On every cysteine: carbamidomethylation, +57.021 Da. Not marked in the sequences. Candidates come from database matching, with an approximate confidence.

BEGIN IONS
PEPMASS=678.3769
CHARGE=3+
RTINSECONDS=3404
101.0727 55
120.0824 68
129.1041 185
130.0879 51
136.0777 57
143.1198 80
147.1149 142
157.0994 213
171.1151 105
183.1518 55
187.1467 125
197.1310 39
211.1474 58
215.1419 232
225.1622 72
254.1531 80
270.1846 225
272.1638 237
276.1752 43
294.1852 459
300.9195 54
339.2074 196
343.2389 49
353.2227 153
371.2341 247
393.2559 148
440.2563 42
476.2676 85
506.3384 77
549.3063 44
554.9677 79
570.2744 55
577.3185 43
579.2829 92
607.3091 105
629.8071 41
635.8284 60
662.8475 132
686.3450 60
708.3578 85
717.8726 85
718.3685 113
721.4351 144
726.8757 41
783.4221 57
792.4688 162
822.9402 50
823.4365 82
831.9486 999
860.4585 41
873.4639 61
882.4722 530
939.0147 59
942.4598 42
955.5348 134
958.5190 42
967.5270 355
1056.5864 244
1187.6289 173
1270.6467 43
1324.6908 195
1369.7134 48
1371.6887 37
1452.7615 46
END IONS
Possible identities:
1) VGITPLQHMTYASQLVFK (0.99)
PTMs: none
Mass error: +13.4 ppm
Explained intensity: 90%
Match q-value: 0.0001
Source protein: 23S rRNA (Uracil(1939)-C(5))-methyltransferase RlmD (rlmD, A0AAW9JQC8)
Location: 85-102
Organism: Carnobacterium maltaromaticum
Precursor neutral mass: 2032.109 Da
Order taken from the database: S13-Q14
Marked peaks: 831.95 = y14++ | 882.47 = y15++ | 294.19 = y2 | 967.53 = y17++ | 371.23 = b4 | 1056.59 = y9 | 272.16 = GIT internal | 215.14 = IT internal | 270.18 = b3 | 157.10 = b2 | 339.21 = PLQ internal | 1324.69 = y11 | 129.10 = a2 | 1187.63 = y10 | 792.47 = y7 | 353.22 = b4-H2O | 393.26 = y3 | 721.44 = y6 | 147.11 = y1 | 955.53 = y8 | 662.85 = y11++ | 187.15 = IT-CO internal | 718.37 = y12-NH3++ | 607.31 = PLQHM internal | 171.12 = GI internal | 476.27 = PLQH internal | 708.36 = PLQHMT internal | 717.87 = y12-H2O++ | 823.44 = y14-NH3++ | 254.15 = GIT-H2O internal | 143.12 = GI-CO internal | 506.34 = y4 | 120.08 = imm F | 873.46 = y15-H2O++ | 939.01 = y16++ | 211.15 = PL internal | 136.08 = imm Y | 783.42 = y13++ | 183.15 = PL-CO internal | 101.07 = imm Q | 130.09 = y1-NH3 | 822.94 = y14-H2O++ | 343.24 = a4 | 1452.76 = y12 | 276.18 = y2-H2O | 440.26 = TPLQ internal | 958.52 = y17-H2O++ | 726.88 = y12++ | 197.13 = y3++

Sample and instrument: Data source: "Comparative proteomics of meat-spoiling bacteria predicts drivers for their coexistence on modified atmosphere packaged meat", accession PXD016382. The sample: material: bacterial cells; medium: meat simulation medium; time: exponential growth phase. Proteins were proteolysed with trypsin. Acquired on Q Exactive HF-X with HCD.